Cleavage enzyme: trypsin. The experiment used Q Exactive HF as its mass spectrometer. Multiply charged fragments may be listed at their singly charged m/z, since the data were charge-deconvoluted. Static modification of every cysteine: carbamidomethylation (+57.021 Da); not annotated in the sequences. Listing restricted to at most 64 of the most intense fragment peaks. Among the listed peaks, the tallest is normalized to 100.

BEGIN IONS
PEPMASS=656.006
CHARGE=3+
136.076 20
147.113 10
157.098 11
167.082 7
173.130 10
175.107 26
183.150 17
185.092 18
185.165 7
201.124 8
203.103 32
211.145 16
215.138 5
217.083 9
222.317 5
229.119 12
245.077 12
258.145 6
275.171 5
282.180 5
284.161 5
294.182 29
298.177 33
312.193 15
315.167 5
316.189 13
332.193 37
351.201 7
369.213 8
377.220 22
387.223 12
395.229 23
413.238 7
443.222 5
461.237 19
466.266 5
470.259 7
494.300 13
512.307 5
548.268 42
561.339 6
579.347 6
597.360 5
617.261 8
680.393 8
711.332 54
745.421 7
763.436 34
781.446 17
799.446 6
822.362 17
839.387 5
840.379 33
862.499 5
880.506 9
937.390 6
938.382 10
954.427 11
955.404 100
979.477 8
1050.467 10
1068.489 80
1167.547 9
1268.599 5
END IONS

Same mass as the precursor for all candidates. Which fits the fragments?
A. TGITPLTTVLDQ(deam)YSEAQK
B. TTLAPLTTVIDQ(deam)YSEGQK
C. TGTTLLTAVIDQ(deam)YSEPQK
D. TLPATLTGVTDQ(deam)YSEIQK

Best fit: B

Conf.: 95%
Assigned peaks:
m/z 147.11: y1+
m/z 275.17: y2+
m/z 332.19: y3+
m/z 461.24: y4+
m/z 548.27: y5+
m/z 711.33: y6+
m/z 840.38: y7+
m/z 955.40: y8+
m/z 1068.49: y9+
m/z 1167.55: y10+
m/z 1268.60: y11+
m/z 203.10: b2+
m/z 316.19: b3+
m/z 387.22: b4+
m/z 597.36: b6+
m/z 799.45: b8+
m/z 258.15: y2-NH3+
m/z 315.17: y3-NH3+
m/z 443.22: y4-H2O+
m/z 822.36: y7-H2O+
m/z 937.39: y8-H2O+
m/z 938.38: y8-NH3+
m/z 1050.47: y9-H2O+
m/z 185.09: b2-H2O+
m/z 298.18: b3-H2O+
m/z 369.21: b4-H2O+
m/z 466.27: b5-H2O+
m/z 579.35: b6-H2O+
m/z 680.39: b7-H2O+
m/z 781.45: b8-H2O+
m/z 880.51: b9-H2O+
m/z 175.11: a2+
m/z 173.13: internal-TV-CO
m/z 183.15: internal-PL-CO
m/z 201.12: internal-TV
m/z 211.15: internal-PL
m/z 215.14: internal-TL
m/z 217.08: internal-SE
m/z 229.12: internal-ID
m/z 245.08: internal-DQ(deam)
m/z 282.18: internal-LAP
m/z 294.18: internal-PLT-H2O
m/z 312.19: internal-PLT
m/z 413.24: internal-PLTT
m/z 512.31: internal-PLTTV
m/z 136.08: imm Y